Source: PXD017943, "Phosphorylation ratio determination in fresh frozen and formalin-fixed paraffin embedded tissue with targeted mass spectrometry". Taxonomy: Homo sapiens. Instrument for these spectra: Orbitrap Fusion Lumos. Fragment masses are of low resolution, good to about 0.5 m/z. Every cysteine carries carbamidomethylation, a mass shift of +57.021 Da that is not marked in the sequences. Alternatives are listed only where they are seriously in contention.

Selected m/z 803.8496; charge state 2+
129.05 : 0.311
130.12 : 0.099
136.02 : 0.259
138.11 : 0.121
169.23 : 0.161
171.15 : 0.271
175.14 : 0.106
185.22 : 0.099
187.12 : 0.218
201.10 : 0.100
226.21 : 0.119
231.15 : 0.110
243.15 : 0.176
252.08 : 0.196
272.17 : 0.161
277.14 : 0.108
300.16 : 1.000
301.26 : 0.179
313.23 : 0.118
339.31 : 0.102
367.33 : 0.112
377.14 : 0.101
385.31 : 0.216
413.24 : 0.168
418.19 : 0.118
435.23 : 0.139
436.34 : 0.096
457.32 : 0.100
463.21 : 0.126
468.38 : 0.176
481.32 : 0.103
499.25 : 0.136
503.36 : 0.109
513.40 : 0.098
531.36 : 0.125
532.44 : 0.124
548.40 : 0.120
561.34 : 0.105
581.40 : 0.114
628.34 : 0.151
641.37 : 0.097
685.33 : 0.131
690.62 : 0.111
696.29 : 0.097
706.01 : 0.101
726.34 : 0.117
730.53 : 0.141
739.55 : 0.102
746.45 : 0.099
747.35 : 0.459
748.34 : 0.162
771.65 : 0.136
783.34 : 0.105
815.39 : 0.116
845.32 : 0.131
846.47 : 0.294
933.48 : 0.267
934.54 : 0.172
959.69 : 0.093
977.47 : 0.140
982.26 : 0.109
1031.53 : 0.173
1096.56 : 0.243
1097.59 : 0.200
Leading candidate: LGELYSVGES[+79.9663]DKET [medium]; alternatively LGELYSVGESDKET[+79.9663] [very low]
Same sequence; the site is what is uncertain.
Measured neutral mass: 1605.685 Da
Ion assignments, assuming the first:
300.16	b3
747.35	y7-H3PO4 or y13²⁺
846.47	y8-H3PO4
171.15	b2
933.48	y9-H3PO4
136.02	Y immonium
1096.56	y10-H3PO4
385.31	a4
1097.59	y10-H3PO4 iso1
1031.53	y9
934.54	y9-H3PO4 iso1
413.24	b4
272.17	a3
845.32	y7
548.40	a5
231.15	y2-H2O
561.34	y5-H3PO4
377.14	y3